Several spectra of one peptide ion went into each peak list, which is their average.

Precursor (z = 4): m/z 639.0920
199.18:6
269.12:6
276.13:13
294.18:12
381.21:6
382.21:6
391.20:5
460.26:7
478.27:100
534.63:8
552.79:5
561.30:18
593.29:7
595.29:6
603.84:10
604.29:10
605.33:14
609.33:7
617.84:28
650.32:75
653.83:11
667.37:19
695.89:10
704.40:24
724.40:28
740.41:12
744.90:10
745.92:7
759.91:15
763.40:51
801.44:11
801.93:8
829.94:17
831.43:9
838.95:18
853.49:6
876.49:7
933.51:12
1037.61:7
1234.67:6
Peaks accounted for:
* 294.18 = y2 +FK
* 381.21 = y3 +S
* 478.27 = y4 +P
* 593.29 = y5 +D
* 650.32 = y6 +G
* 763.40 = y7 +I
* 382.21 = y7++
* 876.49 = y8 +L
* 933.51 = y9 +G
* 801.44 = y17++
* 276.13 = b2 +FQ
* 460.26 = y4-H2O
* 552.79 = b10-H2O++
* 609.33 = b11-H2O++
* 801.93 = y17++ iso1
Interpretation: FQQAGHK(cm)PVALVGGATGLIGDPSFK
How sure: fairly high
Close rivals: none in contention
Modifications: carboxymethylation on K7; Chemical formula: C116H181N31O34; Share of listed intensity explained: 51%; Protein: Tyrosine--tRNA ligase (tyrS, P0AGJ9); Protein positions: 61-85; Protein's organism: Escherichia coli

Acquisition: Sample from Escherichia coli. Note that fragmentation was by HCD.